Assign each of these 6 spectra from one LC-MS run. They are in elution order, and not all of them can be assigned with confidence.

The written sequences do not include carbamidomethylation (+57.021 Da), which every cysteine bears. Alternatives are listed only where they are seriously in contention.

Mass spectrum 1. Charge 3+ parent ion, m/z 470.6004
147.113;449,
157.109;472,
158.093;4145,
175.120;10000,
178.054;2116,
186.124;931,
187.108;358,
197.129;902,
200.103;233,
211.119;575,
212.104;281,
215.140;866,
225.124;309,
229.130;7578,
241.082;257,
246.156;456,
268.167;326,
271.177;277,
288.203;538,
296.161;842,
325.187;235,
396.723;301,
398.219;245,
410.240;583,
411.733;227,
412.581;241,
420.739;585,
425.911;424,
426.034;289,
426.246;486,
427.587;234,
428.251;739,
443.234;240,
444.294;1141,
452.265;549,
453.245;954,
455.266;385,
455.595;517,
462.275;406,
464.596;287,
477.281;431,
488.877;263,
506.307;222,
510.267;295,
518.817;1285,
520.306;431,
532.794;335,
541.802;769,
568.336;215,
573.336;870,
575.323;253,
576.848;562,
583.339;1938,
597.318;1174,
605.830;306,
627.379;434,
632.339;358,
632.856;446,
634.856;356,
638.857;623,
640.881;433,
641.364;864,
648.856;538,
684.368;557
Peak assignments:
- y1-H2O+, 157.109
- y1-NH3+, 158.093
- y1+, 175.120
- internal AQ, 200.103
- internal E(-18.01)E, 241.082
- y2-NH3+, 271.177
- y2+, 288.203
- y7-H2O++, 411.733
- y7++, 420.739
- y4+, 444.294
- p-H2O+++, 464.596
- y8++, 477.281
- internal EIRE(-18.01), 510.267
- y9-H2O++, 532.794
- y9++, 541.802
- y5+, 573.336
- y10-NH3++, 597.318
- y10++, 605.830
- y11-H2O++, 632.339
- y6+, 684.368
Candidates, best first:
  KAQEIRE(-18.01)EGVLR	good
  KAQEIREE(-18.01)GVLR	speculative
Positional isomers that this scan does not fully resolve.
Modified residues: dehydration on E7; Chemical formula: C60H104N20O19; Theoretical neutral mass: 1408.7787 Da; Protein match: ATP synthase subunit b, chloroplastic (atpF, Q8HTL5); Residues the ladder does not order: K1-A2, G9-V10

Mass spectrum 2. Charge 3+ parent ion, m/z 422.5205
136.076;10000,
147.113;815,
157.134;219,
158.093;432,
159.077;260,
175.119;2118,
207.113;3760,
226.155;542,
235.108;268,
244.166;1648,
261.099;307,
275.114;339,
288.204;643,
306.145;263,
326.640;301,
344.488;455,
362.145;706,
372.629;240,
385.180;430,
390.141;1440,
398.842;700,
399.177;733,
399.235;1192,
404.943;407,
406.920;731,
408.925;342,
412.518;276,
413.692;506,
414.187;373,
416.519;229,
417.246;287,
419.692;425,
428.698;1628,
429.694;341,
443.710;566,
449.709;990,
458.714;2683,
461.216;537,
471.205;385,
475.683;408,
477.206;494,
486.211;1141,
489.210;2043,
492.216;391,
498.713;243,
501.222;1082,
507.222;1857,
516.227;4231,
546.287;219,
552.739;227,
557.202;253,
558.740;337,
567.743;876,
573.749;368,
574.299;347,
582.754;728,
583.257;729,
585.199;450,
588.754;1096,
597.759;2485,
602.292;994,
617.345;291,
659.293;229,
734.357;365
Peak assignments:
- Imm-Y, 136.076
- y1-NH3+, 158.093
- y1+, 175.119
- a2+, 207.113
- b2+, 235.108
- y2+, 288.204
- y7+++, 306.145
- y5-H2O++, 326.640
- y8+++, 344.488
- y6++, 385.180
- y9+++, 398.842
- y9+++ isotope, 399.177
- p-H2O+++, 416.519
- y7-H2O++, 449.709
- y7++, 458.714
- y8-H2O++, 507.222
- y8++, 516.227
- y4+, 583.257
- y9-H2O++, 588.754
- y9++, 597.759
Candidates, best first:
  AYDFVSQEIR plus a calcium ion in place of two protons (+37.947 Da), site not determined	good
Protein match: Photosystem II D2 protein (psbD, P06007)

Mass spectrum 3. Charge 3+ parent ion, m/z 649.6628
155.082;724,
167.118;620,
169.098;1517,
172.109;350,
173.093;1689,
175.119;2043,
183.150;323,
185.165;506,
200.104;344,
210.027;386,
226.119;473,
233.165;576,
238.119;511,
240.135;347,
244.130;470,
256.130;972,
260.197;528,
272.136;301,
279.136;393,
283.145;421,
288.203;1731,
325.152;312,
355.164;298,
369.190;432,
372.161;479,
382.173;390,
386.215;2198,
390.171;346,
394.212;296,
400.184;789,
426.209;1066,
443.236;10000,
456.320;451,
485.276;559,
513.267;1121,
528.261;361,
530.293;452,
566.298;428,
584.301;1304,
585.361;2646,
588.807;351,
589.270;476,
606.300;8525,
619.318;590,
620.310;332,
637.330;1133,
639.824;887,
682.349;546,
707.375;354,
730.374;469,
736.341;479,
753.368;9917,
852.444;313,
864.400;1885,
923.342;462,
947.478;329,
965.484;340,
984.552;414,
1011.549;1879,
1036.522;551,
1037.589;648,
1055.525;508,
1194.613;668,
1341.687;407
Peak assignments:
- b2-H2O+, 155.082
- internal AP, 169.098
- internal QA-CO, 172.109
- b2+, 173.093
- y1+, 175.119
- internal QA, 200.104
- b3-H2O+, 226.119
- internal PAS-H2O, 238.119
- internal APA, 240.135
- b3+, 244.130
- internal PAS, 256.130
- y2-NH3+, 272.136
- y3-NH3+, 369.190
- y3+, 386.215
- internal PASSG, 400.184
- y4-NH3+, 426.209
- y4+, 443.236
- internal PASSGI, 513.267
- b13-H2O++, 588.807
- y5-NH3+, 589.270
- y5+, 606.300
- y6-NH3+, 736.341
- y6+, 753.368
- y7+, 864.400
- b13+, 1194.613
- b14+, 1341.687
Candidates, best first:
  TAAKQAPASSGIE(-18.01)FYGPNR	speculative

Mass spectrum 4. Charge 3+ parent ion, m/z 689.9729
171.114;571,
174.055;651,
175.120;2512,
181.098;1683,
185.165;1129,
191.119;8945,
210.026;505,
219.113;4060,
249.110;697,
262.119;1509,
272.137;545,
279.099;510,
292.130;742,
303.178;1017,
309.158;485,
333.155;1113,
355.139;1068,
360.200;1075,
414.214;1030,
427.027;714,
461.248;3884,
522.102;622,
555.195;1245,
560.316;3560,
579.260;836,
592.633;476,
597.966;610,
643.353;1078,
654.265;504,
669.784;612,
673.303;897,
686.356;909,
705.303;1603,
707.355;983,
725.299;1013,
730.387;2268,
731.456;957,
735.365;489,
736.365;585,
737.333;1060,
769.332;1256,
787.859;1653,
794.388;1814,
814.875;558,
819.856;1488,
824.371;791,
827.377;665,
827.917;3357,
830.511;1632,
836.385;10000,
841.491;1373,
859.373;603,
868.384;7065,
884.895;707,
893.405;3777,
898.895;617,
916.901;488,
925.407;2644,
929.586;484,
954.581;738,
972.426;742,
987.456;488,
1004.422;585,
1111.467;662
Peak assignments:
- y1+, 175.120
- a2+, 191.119
- b2+, 219.113
- internal FN, 262.119
- y2-NH3+, 272.137
- b3+, 333.155
- y3+, 360.200
- y4+, 461.248
- y5+, 560.316
- y15+++, 579.260
- y6-CH4SO+, 643.353
- y11++, 669.784
- y12-CH4SO++, 673.303
- y12++, 705.303
- y6+, 707.355
- y7-CH4SO+, 730.387
- y13-CH4SO++, 737.333
- y13++, 769.332
- y14-CH4SO++, 787.859
- y7+, 794.388
- y14++, 819.856
- y15-CH4SO++, 836.385
- y15-H2O++, 859.373
- y15++, 868.384
- y16-CH4SO++, 893.405
- y16-NH3++, 916.901
- y16++, 925.407
- b10+, 1111.467
Candidates, best first:
  AFNPTQAEETYSM(+15.99)VTANR and a sodium ion in place of a proton (+21.982 Da), position not fixed by the fragments	good
Protein match: Photosystem II D2 protein (psbD, P06007)

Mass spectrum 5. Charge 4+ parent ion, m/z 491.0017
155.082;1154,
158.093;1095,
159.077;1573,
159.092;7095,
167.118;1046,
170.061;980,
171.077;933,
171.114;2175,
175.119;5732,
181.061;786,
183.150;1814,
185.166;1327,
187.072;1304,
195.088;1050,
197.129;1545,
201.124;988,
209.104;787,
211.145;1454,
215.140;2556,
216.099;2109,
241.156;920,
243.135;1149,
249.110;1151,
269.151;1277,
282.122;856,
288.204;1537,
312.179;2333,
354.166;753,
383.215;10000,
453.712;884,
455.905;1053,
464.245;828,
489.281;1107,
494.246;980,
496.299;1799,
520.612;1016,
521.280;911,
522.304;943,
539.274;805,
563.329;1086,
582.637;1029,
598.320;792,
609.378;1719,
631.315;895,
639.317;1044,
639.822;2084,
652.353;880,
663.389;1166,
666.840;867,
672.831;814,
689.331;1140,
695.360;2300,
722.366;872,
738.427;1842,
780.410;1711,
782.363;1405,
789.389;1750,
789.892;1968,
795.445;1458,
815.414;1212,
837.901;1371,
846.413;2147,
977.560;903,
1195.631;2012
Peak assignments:
- y1-NH3+, 158.093
- Imm-W, 159.092
- internal GI, 171.114
- y1+, 175.119
- internal GH, 195.088
- internal AH, 209.104
- internal LE-CO, 215.140
- b2+, 216.099
- internal LE, 243.135
- internal GHS, 282.122
- y2+, 312.179
- y3+, 383.215
- y8++, 489.281
- y4-H2O+, 494.246
- y14+++, 520.612
- y15+++, 582.637
- y10++, 598.320
- y11++, 666.840
- y12++, 695.360
- y6+, 738.427
- y14++, 780.410
- b14++, 789.892
- y8+, 977.560
- y10+, 1195.631
Candidates, best first:
  TNWGIGHSMKE(-18.01)ILEAHR	fair
  TNWGIGHSMKEILE(-18.01)AHR	speculative
Positional isomers that this scan does not fully resolve.
Protein match: Photosystem I P700 chlorophyll a apoprotein A1 (psaA, P12154)

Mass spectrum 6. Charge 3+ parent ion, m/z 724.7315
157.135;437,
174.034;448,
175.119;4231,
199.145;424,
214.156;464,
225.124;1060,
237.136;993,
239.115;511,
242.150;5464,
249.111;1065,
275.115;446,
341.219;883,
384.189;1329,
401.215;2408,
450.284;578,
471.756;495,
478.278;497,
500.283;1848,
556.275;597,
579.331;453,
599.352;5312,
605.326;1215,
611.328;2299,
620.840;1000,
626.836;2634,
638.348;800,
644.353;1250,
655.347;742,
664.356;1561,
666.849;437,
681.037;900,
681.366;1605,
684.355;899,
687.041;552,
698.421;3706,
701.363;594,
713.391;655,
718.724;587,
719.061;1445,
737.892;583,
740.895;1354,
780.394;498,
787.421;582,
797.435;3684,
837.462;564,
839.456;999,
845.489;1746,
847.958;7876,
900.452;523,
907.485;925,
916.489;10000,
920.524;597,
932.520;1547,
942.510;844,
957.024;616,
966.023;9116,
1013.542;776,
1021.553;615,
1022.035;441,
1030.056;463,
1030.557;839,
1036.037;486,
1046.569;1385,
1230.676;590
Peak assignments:
- y1+, 175.119
- internal VV, 199.145
- a2+, 214.156
- b2-NH3+, 225.124
- internal VH, 237.136
- internal HT, 239.115
- b2+, 242.150
- b3+, 341.219
- y3-NH3+, 384.189
- y3+, 401.215
- a4+, 450.284
- b8++, 471.756
- b4+, 478.278
- y4+, 500.283
- b5+, 579.331
- y5+, 599.352
- y16+++, 611.328
- b11++, 620.840
- y17+++, 644.353
- b12-H2O++, 655.347
- b12++, 664.356
- y12++, 684.355
- y18+++, 687.041
- y6+, 698.421
- p-H2O+++, 718.724
- p-NH3+++, 719.061
- b13++, 737.892
- y13++, 740.895
- b14++, 787.421
- y14++, 797.435
- y7+, 845.489
- y15++, 847.958
- y16-H2O++, 907.485
- y16++, 916.489
- y8+, 932.520
- b8+, 942.510
- y17-H2O++, 957.024
- y17++, 966.023
- b9+, 1013.542
- y18++, 1030.056
- y18++ isotope, 1030.557
- y9+, 1046.569
- y11+, 1230.676
Candidates, best first:
  IQVHTLLDALNSFVVVPER with a sodium ion in place of a proton (+21.982 Da); the site is not settled	good

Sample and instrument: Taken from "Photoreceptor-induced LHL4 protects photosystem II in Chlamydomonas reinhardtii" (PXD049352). Organism(s): Chlamydomonas reinhardtii. Mildly lysed cells crosslinked with DMTMM, thylakoids purified and separated by BN-PAGE; LHL4 bands excised, re-crosslinked, in-gel digested; 180 min LC gradient, Orbitrap Exploris 480, stepped HCD, charge 3-8. Cleaved with trypsin. Acquisition instrument: Orbitrap Exploris 480.